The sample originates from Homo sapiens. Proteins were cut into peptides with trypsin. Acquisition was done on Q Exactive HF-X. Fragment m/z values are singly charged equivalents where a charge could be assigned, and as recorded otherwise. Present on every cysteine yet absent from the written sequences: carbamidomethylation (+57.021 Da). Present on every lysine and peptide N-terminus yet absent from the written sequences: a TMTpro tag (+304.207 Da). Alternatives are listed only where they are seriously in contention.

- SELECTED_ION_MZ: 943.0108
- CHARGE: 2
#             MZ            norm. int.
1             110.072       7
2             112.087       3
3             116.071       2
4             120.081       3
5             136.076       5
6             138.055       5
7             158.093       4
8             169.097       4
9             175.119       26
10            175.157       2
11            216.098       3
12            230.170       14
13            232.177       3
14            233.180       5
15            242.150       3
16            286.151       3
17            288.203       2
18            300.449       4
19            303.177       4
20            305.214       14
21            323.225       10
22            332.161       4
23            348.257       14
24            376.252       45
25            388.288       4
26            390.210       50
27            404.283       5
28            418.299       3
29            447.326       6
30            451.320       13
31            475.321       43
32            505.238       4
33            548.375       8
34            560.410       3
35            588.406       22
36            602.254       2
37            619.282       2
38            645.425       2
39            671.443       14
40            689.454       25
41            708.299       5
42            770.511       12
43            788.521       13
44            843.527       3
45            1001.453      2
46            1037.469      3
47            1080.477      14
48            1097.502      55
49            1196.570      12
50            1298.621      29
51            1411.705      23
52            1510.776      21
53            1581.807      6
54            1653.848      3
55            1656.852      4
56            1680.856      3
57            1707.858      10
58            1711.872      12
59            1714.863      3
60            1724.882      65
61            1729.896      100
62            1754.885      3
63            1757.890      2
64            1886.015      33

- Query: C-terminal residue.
  Arginine, symbol R.

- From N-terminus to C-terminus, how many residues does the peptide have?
  14 residues long.

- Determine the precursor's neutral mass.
  (m/z − 1.00728) × 2 = 1884.007 Da.

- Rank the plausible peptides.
  AVITVPAYFNDSQR 99%

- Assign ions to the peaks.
  Imm-R-NH3 112.09
Imm-F 120.08
Imm-Y 136.08
y1-NH3 158.09
internal-PA 169.10
y1 175.12
internal-SQ 216.10
y2-NH3 286.15
y2 303.18
whole tag 305.21
internal-PAY 332.16
a1 348.26
b1 376.25
y3 390.21
a2 447.33
b2 475.32
y4 505.24
a3 560.41
b3 588.41
y5-NH3 602.25
y5 619.28
b4-H2O 671.44
b4 689.45
internal-PAYFND 708.30
b5-H2O 770.51
b5 788.52
y9-NH3 1080.48
y9 1097.50
y10 1196.57